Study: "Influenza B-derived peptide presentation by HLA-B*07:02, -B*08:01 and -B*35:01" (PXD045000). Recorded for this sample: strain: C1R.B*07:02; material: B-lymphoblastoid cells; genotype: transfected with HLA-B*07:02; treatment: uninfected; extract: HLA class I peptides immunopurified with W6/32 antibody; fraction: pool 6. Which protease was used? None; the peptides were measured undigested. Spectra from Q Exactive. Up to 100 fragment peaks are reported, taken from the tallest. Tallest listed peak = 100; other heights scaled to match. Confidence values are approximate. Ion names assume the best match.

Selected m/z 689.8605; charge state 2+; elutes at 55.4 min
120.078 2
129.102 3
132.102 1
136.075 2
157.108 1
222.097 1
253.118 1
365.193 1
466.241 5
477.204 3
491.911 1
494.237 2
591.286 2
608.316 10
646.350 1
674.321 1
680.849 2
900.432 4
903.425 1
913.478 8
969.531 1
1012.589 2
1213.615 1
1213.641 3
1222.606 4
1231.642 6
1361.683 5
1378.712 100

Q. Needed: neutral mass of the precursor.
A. From (m/z − 1.00728) × 2 we get 1377.706 Da.

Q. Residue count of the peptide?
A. The peptide is 11 residues long.

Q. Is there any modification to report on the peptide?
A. No, there is none to report.

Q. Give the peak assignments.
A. 253.118 -> y2 | 913.478 -> y7 | 1222.606 -> y10 | 466.241 -> b4 | 900.432 -> b7 | 1213.641 -> b10 | 680.849 -> parent-H2O 2+ | 1378.712 -> parent | 136.075 -> immonium Y

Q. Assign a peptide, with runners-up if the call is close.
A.
1. RPPDYRDLISF (prob. 99%)

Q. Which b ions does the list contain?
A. b4, b7 and b10.

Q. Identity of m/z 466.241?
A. That peak, m/z 466.241, is b4: the first 4 residues (RPPD), charge 1+.

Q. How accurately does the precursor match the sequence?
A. The deviation from the calculated m/z of 689.8593 is +1.7 ppm.

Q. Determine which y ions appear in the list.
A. y2, y7 and y10.